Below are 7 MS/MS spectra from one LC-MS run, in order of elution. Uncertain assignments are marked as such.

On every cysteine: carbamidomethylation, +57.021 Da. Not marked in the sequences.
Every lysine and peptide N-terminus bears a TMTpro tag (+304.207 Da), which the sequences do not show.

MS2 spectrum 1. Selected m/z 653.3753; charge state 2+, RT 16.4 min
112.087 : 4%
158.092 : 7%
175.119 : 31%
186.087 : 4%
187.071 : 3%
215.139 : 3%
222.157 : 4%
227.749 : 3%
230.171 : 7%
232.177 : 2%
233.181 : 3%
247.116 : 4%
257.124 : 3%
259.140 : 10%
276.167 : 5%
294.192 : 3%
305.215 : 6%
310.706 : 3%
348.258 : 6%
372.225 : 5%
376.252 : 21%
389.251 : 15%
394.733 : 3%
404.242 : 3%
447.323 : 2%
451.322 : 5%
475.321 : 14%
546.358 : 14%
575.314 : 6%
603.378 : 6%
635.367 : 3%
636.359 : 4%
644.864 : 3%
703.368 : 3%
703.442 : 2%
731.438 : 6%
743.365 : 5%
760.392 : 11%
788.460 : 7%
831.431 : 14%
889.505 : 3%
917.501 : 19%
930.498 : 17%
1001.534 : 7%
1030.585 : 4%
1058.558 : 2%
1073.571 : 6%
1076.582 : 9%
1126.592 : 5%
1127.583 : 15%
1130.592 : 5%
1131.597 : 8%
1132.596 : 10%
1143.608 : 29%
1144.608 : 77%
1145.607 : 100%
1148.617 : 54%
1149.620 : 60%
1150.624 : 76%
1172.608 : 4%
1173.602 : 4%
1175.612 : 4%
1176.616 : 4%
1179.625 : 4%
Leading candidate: AVAGQGELTR
Assignment confidence: 0.99
Other contenders: none in contention
Ion assignments:
112.087 : 4% (imm(R-NH3))
158.092 : 7% (y1-NH3)
175.119 : 31% (y1)
186.087 : 4% (unknown)
187.071 : 3% (unknown)
215.139 : 3% (unknown)
222.157 : 4% (unknown)
227.749 : 3% (unknown)
230.171 : 7% (unknown)
232.177 : 2% (unknown)
233.181 : 3% (unknown)
247.116 : 4% (unknown)
257.124 : 3% (internal AGQ)
259.140 : 10% (y2-NH3)
276.167 : 5% (y2)
294.192 : 3% (unknown)
305.215 : 6% (tag ion)
310.706 : 3% (unknown)
348.258 : 6% (a1)
372.225 : 5% (y3-NH3)
376.252 : 21% (b1)
389.251 : 15% (y3)
394.733 : 3% (unknown)
404.242 : 3% (unknown)
447.323 : 2% (a2)
451.322 : 5% (unknown)
475.321 : 14% (b2)
546.358 : 14% (b3)
575.314 : 6% (y5)
603.378 : 6% (b4)
635.367 : 3% (unknown)
636.359 : 4% (unknown)
644.864 : 3% (parent-NH3++)
703.368 : 3% (y6)
703.442 : 2% (a5)
731.438 : 6% (b5)
743.365 : 5% (y7-NH3)
760.392 : 11% (y7)
788.460 : 7% (b6)
831.431 : 14% (y8)
889.505 : 3% (a7)
917.501 : 19% (b7)
930.498 : 17% (y9)
1001.534 : 7% (unknown)
1030.585 : 4% (b8)
1058.558 : 2% (unknown)
1073.571 : 6% (unknown)
1076.582 : 9% (unknown)
1126.592 : 5% (unknown)
1127.583 : 15% (unknown)
1130.592 : 5% (unknown)
1131.597 : 8% (unknown)
1132.596 : 10% (unknown)
1143.608 : 29% (unknown)
1144.608 : 77% (unknown)
1145.607 : 100% (unknown)
1148.617 : 54% (unknown)
1149.620 : 60% (unknown)
1150.624 : 76% (unknown)
1172.608 : 4% (unknown)
1173.602 : 4% (unknown)
1175.612 : 4% (unknown)
1176.616 : 4% (unknown)
1179.625 : 4% (unknown)

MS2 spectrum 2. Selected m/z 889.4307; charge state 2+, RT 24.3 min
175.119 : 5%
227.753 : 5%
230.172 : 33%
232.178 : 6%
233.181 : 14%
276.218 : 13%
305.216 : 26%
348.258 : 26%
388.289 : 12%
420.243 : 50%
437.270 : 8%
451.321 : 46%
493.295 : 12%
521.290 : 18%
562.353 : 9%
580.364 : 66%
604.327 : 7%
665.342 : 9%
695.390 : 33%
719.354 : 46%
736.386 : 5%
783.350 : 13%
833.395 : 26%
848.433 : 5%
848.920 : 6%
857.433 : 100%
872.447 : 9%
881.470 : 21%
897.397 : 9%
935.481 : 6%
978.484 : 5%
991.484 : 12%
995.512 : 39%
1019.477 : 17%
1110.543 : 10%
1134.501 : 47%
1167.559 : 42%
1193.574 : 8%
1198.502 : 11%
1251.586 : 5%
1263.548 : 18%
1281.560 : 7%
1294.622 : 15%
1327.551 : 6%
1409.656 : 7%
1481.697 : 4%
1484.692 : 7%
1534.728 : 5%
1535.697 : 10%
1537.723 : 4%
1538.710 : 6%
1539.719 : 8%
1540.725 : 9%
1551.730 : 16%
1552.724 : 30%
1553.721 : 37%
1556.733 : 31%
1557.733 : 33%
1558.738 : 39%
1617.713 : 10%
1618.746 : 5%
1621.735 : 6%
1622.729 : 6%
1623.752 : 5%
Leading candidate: DTM[Oxidation]DNWDEK
Assignment confidence: 0.99
Other contenders: none in contention
Ion assignments:
175.119 : 5% (unknown)
227.753 : 5% (unknown)
230.172 : 33% (unknown)
232.178 : 6% (unknown)
233.181 : 14% (unknown)
276.218 : 13% (unknown)
305.216 : 26% (tag ion)
348.258 : 26% (unknown)
388.289 : 12% (unknown)
420.243 : 50% (b1)
437.270 : 8% (unknown)
451.321 : 46% (y1)
493.295 : 12% (a2)
521.290 : 18% (b2)
562.353 : 9% (y2-H2O)
580.364 : 66% (y2)
604.327 : 7% (b3-CH4SO)
665.342 : 9% (unknown)
695.390 : 33% (y3)
719.354 : 46% (b4-CH4SO)
736.386 : 5% (unknown)
783.350 : 13% (b4)
833.395 : 26% (b5-CH4SO)
848.433 : 5% (unknown)
848.920 : 6% (unknown)
857.433 : 100% (parent-CH4SO++)
872.447 : 9% (unknown)
881.470 : 21% (y4)
897.397 : 9% (b5)
935.481 : 6% (unknown)
978.484 : 5% (y5-NH3)
991.484 : 12% (unknown)
995.512 : 39% (y5)
1019.477 : 17% (b6-CH4SO)
1110.543 : 10% (y6)
1134.501 : 47% (b7-CH4SO)
1167.559 : 42% (unknown)
1193.574 : 8% (y7-CH4SO)
1198.502 : 11% (b7)
1251.586 : 5% (unknown)
1263.548 : 18% (b8-CH4SO)
1281.560 : 7% (unknown)
1294.622 : 15% (y8-CH4SO)
1327.551 : 6% (b8)
1409.656 : 7% (unknown)
1481.697 : 4% (unknown)
1484.692 : 7% (unknown)
1534.728 : 5% (unknown)
1535.697 : 10% (unknown)
1537.723 : 4% (unknown)
1538.710 : 6% (unknown)
1539.719 : 8% (unknown)
1540.725 : 9% (unknown)
1551.730 : 16% (unknown)
1552.724 : 30% (unknown)
1553.721 : 37% (unknown)
1556.733 : 31% (unknown)
1557.733 : 33% (unknown)
1558.738 : 39% (unknown)
1617.713 : 10% (unknown)
1618.746 : 5% (unknown)
1621.735 : 6% (unknown)
1622.729 : 6% (unknown)
1623.752 : 5% (unknown)

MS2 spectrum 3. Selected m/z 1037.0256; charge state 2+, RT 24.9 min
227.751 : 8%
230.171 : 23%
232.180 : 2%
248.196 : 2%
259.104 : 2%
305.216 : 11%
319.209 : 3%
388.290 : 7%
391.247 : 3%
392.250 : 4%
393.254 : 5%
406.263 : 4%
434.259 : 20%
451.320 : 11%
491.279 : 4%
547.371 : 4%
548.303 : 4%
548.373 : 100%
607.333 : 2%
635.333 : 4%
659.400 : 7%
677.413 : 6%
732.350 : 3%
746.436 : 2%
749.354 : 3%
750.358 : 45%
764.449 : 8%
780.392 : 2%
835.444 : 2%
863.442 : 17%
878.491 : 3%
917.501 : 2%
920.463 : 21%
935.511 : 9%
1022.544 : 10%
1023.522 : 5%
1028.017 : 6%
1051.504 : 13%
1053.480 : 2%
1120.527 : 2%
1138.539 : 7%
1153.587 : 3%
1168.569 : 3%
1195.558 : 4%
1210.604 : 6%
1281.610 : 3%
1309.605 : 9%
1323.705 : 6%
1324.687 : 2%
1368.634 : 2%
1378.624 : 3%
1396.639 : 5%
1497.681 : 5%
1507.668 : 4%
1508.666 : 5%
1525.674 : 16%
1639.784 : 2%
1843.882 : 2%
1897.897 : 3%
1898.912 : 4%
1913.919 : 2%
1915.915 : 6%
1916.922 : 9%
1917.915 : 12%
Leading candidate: EGGSDLGMSGNSEPK
Assignment confidence: 0.99
Other contenders: none in contention
Ion assignments:
227.751 : 8% (unknown)
230.171 : 23% (unknown)
232.180 : 2% (unknown)
248.196 : 2% (unknown)
259.104 : 2% (internal SGN)
305.216 : 11% (tag ion)
319.209 : 3% (unknown)
388.290 : 7% (unknown)
391.247 : 3% (unknown)
392.250 : 4% (unknown)
393.254 : 5% (unknown)
406.263 : 4% (a1)
434.259 : 20% (b1)
451.320 : 11% (y1)
491.279 : 4% (b2)
547.371 : 4% (unknown)
548.303 : 4% (b3)
548.373 : 100% (y2)
607.333 : 2% (a4)
635.333 : 4% (b4)
659.400 : 7% (y3-H2O)
677.413 : 6% (y3)
732.350 : 3% (b5-H2O)
746.436 : 2% (y4-H2O)
749.354 : 3% (unknown)
750.358 : 45% (b5)
764.449 : 8% (y4)
780.392 : 2% (unknown)
835.444 : 2% (a6)
863.442 : 17% (b6)
878.491 : 3% (y5)
917.501 : 2% (y6-H2O)
920.463 : 21% (b7)
935.511 : 9% (y6)
1022.544 : 10% (y7)
1023.522 : 5% (unknown)
1028.017 : 6% (parent-H2O++)
1051.504 : 13% (b8)
1053.480 : 2% (unknown)
1120.527 : 2% (b9-H2O)
1138.539 : 7% (b9)
1153.587 : 3% (y8)
1168.569 : 3% (unknown)
1195.558 : 4% (b10)
1210.604 : 6% (y9)
1281.610 : 3% (a11)
1309.605 : 9% (b11)
1323.705 : 6% (unknown)
1324.687 : 2% (unknown)
1368.634 : 2% (a12)
1378.624 : 3% (b12-H2O)
1396.639 : 5% (b12)
1497.681 : 5% (a13)
1507.668 : 4% (b13-H2O)
1508.666 : 5% (b13-NH3)
1525.674 : 16% (b13)
1639.784 : 2% (y14)
1843.882 : 2% (unknown)
1897.897 : 3% (unknown)
1898.912 : 4% (unknown)
1913.919 : 2% (unknown)
1915.915 : 6% (unknown)
1916.922 : 9% (unknown)
1917.915 : 12% (unknown)

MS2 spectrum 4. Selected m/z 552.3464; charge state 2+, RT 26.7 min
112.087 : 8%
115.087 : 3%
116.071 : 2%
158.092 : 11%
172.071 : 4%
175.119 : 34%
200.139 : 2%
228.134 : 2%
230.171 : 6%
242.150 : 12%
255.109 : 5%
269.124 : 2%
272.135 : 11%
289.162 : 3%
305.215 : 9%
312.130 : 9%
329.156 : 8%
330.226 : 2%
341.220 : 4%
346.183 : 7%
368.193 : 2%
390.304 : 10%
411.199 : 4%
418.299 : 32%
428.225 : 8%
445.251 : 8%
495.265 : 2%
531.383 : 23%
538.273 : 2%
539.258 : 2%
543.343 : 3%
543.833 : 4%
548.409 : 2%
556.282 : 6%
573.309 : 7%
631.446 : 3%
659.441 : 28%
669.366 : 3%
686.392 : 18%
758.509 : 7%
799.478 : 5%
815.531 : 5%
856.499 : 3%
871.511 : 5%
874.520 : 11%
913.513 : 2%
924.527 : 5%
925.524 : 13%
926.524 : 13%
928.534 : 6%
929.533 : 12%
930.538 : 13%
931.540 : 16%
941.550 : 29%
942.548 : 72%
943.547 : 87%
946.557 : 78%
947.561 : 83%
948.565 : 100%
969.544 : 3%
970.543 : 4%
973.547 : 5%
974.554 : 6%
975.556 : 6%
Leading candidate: ILQVGNR
Assignment confidence: 0.60
Other contenders: IIQVGNR (0.35)
The sequence fits with Ile and with Leu.
Ion assignments for the leading candidate:
112.087 : 8% (imm(R-NH3))
115.087 : 3% (unknown)
116.071 : 2% (unknown)
158.092 : 11% (y1-NH3)
172.071 : 4% (unknown)
175.119 : 34% (y1)
200.139 : 2% (unknown)
228.134 : 2% (unknown)
230.171 : 6% (unknown)
242.150 : 12% (unknown)
255.109 : 5% (unknown)
269.124 : 2% (unknown)
272.135 : 11% (y2-NH3)
289.162 : 3% (y2)
305.215 : 9% (tag ion)
312.130 : 9% (unknown)
329.156 : 8% (y3-NH3)
330.226 : 2% (unknown)
341.220 : 4% (internal LQV)
346.183 : 7% (y3)
368.193 : 2% (unknown)
390.304 : 10% (a1)
411.199 : 4% (unknown)
418.299 : 32% (b1)
428.225 : 8% (y4-NH3)
445.251 : 8% (y4)
495.265 : 2% (unknown)
531.383 : 23% (b2)
538.273 : 2% (unknown)
539.258 : 2% (unknown)
543.343 : 3% (parent-H2O++)
543.833 : 4% (parent-NH3++)
548.409 : 2% (unknown)
556.282 : 6% (y5-NH3)
573.309 : 7% (y5)
631.446 : 3% (a3)
659.441 : 28% (b3)
669.366 : 3% (y6-NH3)
686.392 : 18% (y6)
758.509 : 7% (b4)
799.478 : 5% (unknown)
815.531 : 5% (b5)
856.499 : 3% (unknown)
871.511 : 5% (unknown)
874.520 : 11% (unknown)
913.513 : 2% (unknown)
924.527 : 5% (unknown)
925.524 : 13% (unknown)
926.524 : 13% (unknown)
928.534 : 6% (unknown)
929.533 : 12% (unknown)
930.538 : 13% (unknown)
931.540 : 16% (unknown)
941.550 : 29% (unknown)
942.548 : 72% (unknown)
943.547 : 87% (unknown)
946.557 : 78% (unknown)
947.561 : 83% (unknown)
948.565 : 100% (unknown)
969.544 : 3% (unknown)
970.543 : 4% (unknown)
973.547 : 5% (unknown)
974.554 : 6% (unknown)
975.556 : 6% (unknown)

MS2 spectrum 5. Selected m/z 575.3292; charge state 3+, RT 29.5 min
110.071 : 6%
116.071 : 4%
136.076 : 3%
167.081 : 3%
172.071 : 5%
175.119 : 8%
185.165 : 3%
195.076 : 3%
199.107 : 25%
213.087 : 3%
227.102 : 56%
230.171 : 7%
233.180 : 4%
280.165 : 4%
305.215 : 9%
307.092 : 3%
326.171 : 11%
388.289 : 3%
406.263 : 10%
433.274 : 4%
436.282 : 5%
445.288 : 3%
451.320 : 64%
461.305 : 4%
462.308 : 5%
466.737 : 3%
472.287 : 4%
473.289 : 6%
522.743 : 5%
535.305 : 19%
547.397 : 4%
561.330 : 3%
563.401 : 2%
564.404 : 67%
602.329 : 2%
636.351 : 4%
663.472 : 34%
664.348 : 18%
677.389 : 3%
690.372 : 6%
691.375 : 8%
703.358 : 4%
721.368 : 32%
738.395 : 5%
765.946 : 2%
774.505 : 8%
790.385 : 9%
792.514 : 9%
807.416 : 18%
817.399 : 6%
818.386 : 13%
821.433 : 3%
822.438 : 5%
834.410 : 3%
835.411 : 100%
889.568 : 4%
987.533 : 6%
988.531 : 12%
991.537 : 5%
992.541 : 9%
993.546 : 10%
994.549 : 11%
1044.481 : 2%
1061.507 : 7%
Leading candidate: TEEGNPEVLK
Assignment confidence: 0.99
Other contenders: none in contention
Ion assignments:
110.071 : 6% (unknown)
116.071 : 4% (unknown)
136.076 : 3% (unknown)
167.081 : 3% (unknown)
172.071 : 5% (internal GN)
175.119 : 8% (unknown)
185.165 : 3% (unknown)
195.076 : 3% (unknown)
199.107 : 25% (internal PE-CO)
213.087 : 3% (unknown)
227.102 : 56% (internal PE)
230.171 : 7% (unknown)
233.180 : 4% (unknown)
280.165 : 4% (unknown)
305.215 : 9% (tag ion)
307.092 : 3% (unknown)
326.171 : 11% (internal PEV)
388.289 : 3% (unknown)
406.263 : 10% (b1)
433.274 : 4% (unknown)
436.282 : 5% (y5-H2O++)
445.288 : 3% (y5++)
451.320 : 64% (y1)
461.305 : 4% (unknown)
462.308 : 5% (unknown)
466.737 : 3% (unknown)
472.287 : 4% (unknown)
473.289 : 6% (unknown)
522.743 : 5% (unknown)
535.305 : 19% (b2)
547.397 : 4% (unknown)
561.330 : 3% (unknown)
563.401 : 2% (unknown)
564.404 : 67% (y2)
602.329 : 2% (unknown)
636.351 : 4% (a3)
663.472 : 34% (y3)
664.348 : 18% (b3)
677.389 : 3% (unknown)
690.372 : 6% (unknown)
691.375 : 8% (unknown)
703.358 : 4% (b4-H2O)
721.368 : 32% (b4)
738.395 : 5% (unknown)
765.946 : 2% (unknown)
774.505 : 8% (y4-H2O)
790.385 : 9% (unknown)
792.514 : 9% (y4)
807.416 : 18% (a5)
817.399 : 6% (b5-H2O)
818.386 : 13% (b5-NH3)
821.433 : 3% (unknown)
822.438 : 5% (unknown)
834.410 : 3% (unknown)
835.411 : 100% (b5)
889.568 : 4% (y5)
987.533 : 6% (unknown)
988.531 : 12% (unknown)
991.537 : 5% (unknown)
992.541 : 9% (unknown)
993.546 : 10% (unknown)
994.549 : 11% (unknown)
1044.481 : 2% (b7-NH3)
1061.507 : 7% (b7)

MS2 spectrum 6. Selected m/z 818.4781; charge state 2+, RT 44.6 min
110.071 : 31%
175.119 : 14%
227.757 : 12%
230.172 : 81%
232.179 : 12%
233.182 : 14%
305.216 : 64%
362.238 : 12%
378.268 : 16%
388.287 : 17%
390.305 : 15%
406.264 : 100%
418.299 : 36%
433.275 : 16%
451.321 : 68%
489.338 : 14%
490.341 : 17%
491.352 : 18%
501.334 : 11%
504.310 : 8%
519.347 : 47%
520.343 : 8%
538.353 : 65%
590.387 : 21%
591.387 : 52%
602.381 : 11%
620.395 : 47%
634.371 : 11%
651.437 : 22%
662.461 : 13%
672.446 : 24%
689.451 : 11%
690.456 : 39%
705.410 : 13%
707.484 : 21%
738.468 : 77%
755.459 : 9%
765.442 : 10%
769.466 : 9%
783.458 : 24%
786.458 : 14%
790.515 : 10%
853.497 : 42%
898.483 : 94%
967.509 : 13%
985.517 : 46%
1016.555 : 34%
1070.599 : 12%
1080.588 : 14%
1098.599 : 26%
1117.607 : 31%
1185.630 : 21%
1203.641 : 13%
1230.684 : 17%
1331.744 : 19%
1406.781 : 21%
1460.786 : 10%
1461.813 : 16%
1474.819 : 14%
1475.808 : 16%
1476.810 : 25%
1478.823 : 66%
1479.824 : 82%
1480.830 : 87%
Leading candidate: TITYDSLSK
Assignment confidence: 0.99
Other contenders: none in contention
Ion assignments:
110.071 : 31% (unknown)
175.119 : 14% (unknown)
227.757 : 12% (unknown)
230.172 : 81% (unknown)
232.179 : 12% (unknown)
233.182 : 14% (unknown)
305.216 : 64% (tag ion)
362.238 : 12% (unknown)
378.268 : 16% (a1)
388.287 : 17% (unknown)
390.305 : 15% (unknown)
406.264 : 100% (b1)
418.299 : 36% (unknown)
433.275 : 16% (unknown)
451.321 : 68% (y1)
489.338 : 14% (unknown)
490.341 : 17% (unknown)
491.352 : 18% (a2)
501.334 : 11% (b2-H2O)
504.310 : 8% (unknown)
519.347 : 47% (b2)
520.343 : 8% (y2-H2O)
538.353 : 65% (y2)
590.387 : 21% (unknown)
591.387 : 52% (unknown)
602.381 : 11% (b3-H2O)
620.395 : 47% (b3)
634.371 : 11% (unknown)
651.437 : 22% (y3)
662.461 : 13% (unknown)
672.446 : 24% (unknown)
689.451 : 11% (unknown)
690.456 : 39% (unknown)
705.410 : 13% (unknown)
707.484 : 21% (unknown)
738.468 : 77% (y4)
755.459 : 9% (a4)
765.442 : 10% (b4-H2O)
769.466 : 9% (unknown)
783.458 : 24% (b4)
786.458 : 14% (unknown)
790.515 : 10% (unknown)
853.497 : 42% (y5)
898.483 : 94% (b5)
967.509 : 13% (b6-H2O)
985.517 : 46% (b6)
1016.555 : 34% (y6)
1070.599 : 12% (a7)
1080.588 : 14% (b7-H2O)
1098.599 : 26% (b7)
1117.607 : 31% (y7)
1185.630 : 21% (b8)
1203.641 : 13% (unknown)
1230.684 : 17% (y8)
1331.744 : 19% (unknown)
1406.781 : 21% (unknown)
1460.786 : 10% (unknown)
1461.813 : 16% (unknown)
1474.819 : 14% (unknown)
1475.808 : 16% (unknown)
1476.810 : 25% (unknown)
1478.823 : 66% (unknown)
1479.824 : 82% (unknown)
1480.830 : 87% (unknown)

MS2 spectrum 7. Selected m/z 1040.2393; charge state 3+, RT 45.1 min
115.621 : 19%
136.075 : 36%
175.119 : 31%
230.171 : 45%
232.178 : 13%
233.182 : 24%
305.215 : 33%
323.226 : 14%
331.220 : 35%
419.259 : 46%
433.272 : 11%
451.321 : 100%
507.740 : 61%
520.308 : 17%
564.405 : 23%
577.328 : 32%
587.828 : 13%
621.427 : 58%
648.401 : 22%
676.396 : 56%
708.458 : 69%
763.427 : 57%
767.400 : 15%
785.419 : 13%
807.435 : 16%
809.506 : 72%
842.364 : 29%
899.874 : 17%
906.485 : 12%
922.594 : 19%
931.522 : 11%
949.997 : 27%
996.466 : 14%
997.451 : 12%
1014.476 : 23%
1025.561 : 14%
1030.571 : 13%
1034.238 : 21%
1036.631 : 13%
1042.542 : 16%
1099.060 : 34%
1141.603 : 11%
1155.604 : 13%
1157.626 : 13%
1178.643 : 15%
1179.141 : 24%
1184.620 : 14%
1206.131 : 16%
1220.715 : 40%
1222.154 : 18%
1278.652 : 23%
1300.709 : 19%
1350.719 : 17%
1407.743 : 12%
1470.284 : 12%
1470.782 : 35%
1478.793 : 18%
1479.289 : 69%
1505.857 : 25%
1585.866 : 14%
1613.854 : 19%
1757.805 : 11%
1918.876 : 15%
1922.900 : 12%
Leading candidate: NTGVSPASRPSPGTPTSPSNLTSGLK
Assignment confidence: 0.99
Other contenders: none in contention
Ion assignments:
115.621 : 19% (unknown)
136.075 : 36% (unknown)
175.119 : 31% (unknown)
230.171 : 45% (unknown)
232.178 : 13% (unknown)
233.182 : 24% (unknown)
305.215 : 33% (tag ion)
323.226 : 14% (unknown)
331.220 : 35% (unknown)
419.259 : 46% (b1)
433.272 : 11% (unknown)
451.321 : 100% (y1)
507.740 : 61% (unknown)
520.308 : 17% (b2)
564.405 : 23% (y2)
577.328 : 32% (b3)
587.828 : 13% (b9++)
621.427 : 58% (y3)
648.401 : 22% (a4)
676.396 : 56% (b4)
708.458 : 69% (y4)
763.427 : 57% (b5)
767.400 : 15% (unknown)
785.419 : 13% (unknown)
807.435 : 16% (b14++)
809.506 : 72% (y5)
842.364 : 29% (unknown)
899.874 : 17% (unknown)
906.485 : 12% (b16++)
922.594 : 19% (y6)
931.522 : 11% (b7)
949.997 : 27% (b17++)
996.466 : 14% (unknown)
997.451 : 12% (unknown)
1014.476 : 23% (unknown)
1025.561 : 14% (unknown)
1030.571 : 13% (unknown)
1034.238 : 21% (parent-H2O+++)
1036.631 : 13% (y7)
1042.542 : 16% (unknown)
1099.060 : 34% (b20++)
1141.603 : 11% (unknown)
1155.604 : 13% (b21++)
1157.626 : 13% (b9-NH3)
1178.643 : 15% (y21++)
1179.141 : 24% (y21++ iso1)
1184.620 : 14% (unknown)
1206.131 : 16% (b22++)
1220.715 : 40% (y9)
1222.154 : 18% (y22++)
1278.652 : 23% (unknown)
1300.709 : 19% (unknown)
1350.719 : 17% (y25++)
1407.743 : 12% (unknown)
1470.284 : 12% (unknown)
1470.782 : 35% (unknown)
1478.793 : 18% (unknown)
1479.289 : 69% (unknown)
1505.857 : 25% (y12)
1585.866 : 14% (a14)
1613.854 : 19% (b14)
1757.805 : 11% (unknown)
1918.876 : 15% (unknown)
1922.900 : 12% (unknown)

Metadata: Derived from Homo sapiens. Recorded for this sample: material: cells. The proteins had been digested by trypsin. Ions fragmented via HCD.